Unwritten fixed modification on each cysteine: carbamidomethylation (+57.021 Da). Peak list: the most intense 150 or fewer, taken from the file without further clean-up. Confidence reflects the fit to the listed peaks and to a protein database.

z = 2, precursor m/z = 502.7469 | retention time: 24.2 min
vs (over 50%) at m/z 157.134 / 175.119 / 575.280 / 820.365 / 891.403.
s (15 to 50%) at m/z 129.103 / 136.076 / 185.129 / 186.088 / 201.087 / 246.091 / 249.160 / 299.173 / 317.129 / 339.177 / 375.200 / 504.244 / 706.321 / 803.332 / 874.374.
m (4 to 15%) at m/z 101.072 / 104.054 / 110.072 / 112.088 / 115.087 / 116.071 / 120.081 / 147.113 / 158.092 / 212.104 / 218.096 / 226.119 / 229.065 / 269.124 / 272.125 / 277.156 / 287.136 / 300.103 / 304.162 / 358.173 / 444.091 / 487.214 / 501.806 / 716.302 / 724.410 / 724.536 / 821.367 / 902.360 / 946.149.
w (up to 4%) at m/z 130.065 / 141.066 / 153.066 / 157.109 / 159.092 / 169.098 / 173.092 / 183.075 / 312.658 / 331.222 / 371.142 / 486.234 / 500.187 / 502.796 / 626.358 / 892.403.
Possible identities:
  IANMAEAER 0.99
Modifications: none
Theoretical neutral mass: 1003.4757 Da
Share of listed intensity explained: 73%
Bonds covered: 7 of 8
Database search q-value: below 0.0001
Stretches of unproven order: A5-E6
Identified fragments:
m/z 104.054: imm M
m/z 112.088: imm R-NH3
m/z 157.109: y1-H2O
m/z 157.134: a2
m/z 158.092: y1-NH3
m/z 173.092: internal-AE-CO
m/z 175.119: y1
m/z 183.075: internal-AE-H2O
m/z 185.129: b2
m/z 186.088: internal-AN
m/z 201.087: internal-AE
m/z 218.096: internal-NM-CO
m/z 246.091: internal-NM
m/z 272.125: internal-AEA
m/z 287.136: y2-NH3
m/z 299.173: b3
m/z 304.162: y2
m/z 317.129: internal-ANM
m/z 358.173: y3-NH3
m/z 375.200: y3
m/z 486.234: y4-H2O
m/z 487.214: y4-NH3
m/z 575.280: y5
m/z 706.321: y6
m/z 803.332: y7-NH3
m/z 820.365: y7
m/z 821.367: y7 13C
m/z 874.374: y8-NH3
m/z 891.403: y8
m/z 892.403: y8 13C

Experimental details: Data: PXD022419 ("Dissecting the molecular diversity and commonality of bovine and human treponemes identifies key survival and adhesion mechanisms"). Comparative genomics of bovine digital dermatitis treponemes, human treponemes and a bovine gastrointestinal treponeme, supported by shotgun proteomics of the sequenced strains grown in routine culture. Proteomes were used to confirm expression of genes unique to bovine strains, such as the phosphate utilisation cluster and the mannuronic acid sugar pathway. Sample details: material: cell pellet. The proteins had been digested by trypsin. Spectra were acquired on Q Exactive.